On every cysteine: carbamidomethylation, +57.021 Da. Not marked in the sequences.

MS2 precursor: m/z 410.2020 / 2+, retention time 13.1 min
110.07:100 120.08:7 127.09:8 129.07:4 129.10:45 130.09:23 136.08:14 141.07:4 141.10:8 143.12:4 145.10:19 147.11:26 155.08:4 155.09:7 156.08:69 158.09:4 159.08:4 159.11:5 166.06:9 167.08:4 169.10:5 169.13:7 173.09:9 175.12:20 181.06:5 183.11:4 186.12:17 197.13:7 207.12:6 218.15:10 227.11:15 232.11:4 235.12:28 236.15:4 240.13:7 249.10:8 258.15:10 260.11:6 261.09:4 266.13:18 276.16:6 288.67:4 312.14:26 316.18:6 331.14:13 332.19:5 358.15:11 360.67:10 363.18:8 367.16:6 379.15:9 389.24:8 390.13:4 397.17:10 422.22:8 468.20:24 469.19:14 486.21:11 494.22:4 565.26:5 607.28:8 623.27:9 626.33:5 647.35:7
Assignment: VPEM[+15.9949]EAK (almost certain, 99%)
Bond coverage: 4 of 6
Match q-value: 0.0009
From protein: Testis-expressed protein 2 (Tex2, Q6ZPJ0)
Taxon: Mus musculus
Residues the ladder does not order: E3-E5
Annotation:
  129.10 y(1)-H2O
  130.09 y(1)-NH3
  147.11 y(1)
  169.13 a(2)
  197.13 b(2)
  218.15 y(2)
  312.14 y(5)++
  360.67 y(6)++
  623.27 y(5)

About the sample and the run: Taxon: Mus musculus. The sample: strain: C57BL/6J; material: isolated lung alveolar type 2 cells; genotype: wild type (WT/CreERT). Proteins were digested with trypsin. Spectra from Q Exactive HF, fragmentation method HCD.